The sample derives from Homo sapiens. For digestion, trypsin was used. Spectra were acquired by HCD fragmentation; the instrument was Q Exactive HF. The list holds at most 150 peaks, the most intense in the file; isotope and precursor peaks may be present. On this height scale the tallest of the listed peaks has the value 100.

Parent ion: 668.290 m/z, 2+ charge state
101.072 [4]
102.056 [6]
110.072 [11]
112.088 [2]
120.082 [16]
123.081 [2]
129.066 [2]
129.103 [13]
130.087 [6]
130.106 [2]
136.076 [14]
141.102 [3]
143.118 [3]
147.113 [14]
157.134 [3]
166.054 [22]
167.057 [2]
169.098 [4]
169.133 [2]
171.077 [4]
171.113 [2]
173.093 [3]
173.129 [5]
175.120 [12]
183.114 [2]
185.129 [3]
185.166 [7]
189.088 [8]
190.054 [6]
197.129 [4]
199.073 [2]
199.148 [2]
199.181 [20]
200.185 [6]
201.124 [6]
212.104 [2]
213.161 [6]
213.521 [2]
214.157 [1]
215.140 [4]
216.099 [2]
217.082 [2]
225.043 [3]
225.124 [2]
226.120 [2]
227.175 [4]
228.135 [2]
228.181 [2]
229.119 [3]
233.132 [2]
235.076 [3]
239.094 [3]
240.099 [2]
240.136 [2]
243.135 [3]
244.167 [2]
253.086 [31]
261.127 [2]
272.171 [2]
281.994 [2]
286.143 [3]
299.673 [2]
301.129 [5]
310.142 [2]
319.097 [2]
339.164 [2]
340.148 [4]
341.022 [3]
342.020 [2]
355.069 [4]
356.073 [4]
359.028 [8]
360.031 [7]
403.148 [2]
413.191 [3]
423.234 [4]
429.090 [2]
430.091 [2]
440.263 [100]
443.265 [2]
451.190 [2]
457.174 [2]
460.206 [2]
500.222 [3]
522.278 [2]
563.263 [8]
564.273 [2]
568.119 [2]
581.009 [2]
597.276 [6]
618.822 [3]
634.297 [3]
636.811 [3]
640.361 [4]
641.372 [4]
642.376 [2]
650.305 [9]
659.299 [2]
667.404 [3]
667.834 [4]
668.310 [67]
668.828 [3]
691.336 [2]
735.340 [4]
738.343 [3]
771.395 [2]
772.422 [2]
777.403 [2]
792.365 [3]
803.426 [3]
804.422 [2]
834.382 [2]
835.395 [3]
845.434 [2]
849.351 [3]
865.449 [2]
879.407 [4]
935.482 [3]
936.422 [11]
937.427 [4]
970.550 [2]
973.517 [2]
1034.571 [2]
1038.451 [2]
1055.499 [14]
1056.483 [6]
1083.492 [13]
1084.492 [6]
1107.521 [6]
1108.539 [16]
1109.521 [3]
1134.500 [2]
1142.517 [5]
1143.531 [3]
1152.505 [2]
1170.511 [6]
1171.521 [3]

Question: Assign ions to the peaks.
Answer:
| m/z | ion |
|---|---|
| 166.05 | y1 +M[+15.9949] |
| 253.09 | y2 +S |
| 457.17 | y4 +GF |
| 563.26 | b5 |
| 634.30 | b6 +A |
| 735.34 | b7 +T |
| 792.37 | b8 +G |
| 879.41 | b9 +S |
| 936.42 | b10 +G |
| 1083.49 | b11 +F |
| 1170.51 | b12 +S |
| 102.06 | y1-CH4SO |
| 189.09 | y2-CH4SO |
| 235.08 | y2-H2O |
| 460.21 | b10-NH3(2+) |
| 1152.51 | b12-H2O |
| 1055.50 | a11 |
| 112.09 | R-NH3 immonium |
| 120.08 | F immonium |
| 167.06 | y1+i |
| 937.43 | b10+i |
| 1084.49 | b11+i |
| 1171.52 | b12+i |

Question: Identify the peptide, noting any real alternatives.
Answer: RGSFDATGSGFSM[+15.9949]
Estimated confidence: secure

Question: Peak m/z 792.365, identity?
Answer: Assignment for m/z 792.365: b8, i.e. the first 8 residues (RGSFDATG), charge 1+.

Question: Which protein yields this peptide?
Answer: Plectin (PLEC, Q15149), residues 4640 to 4652.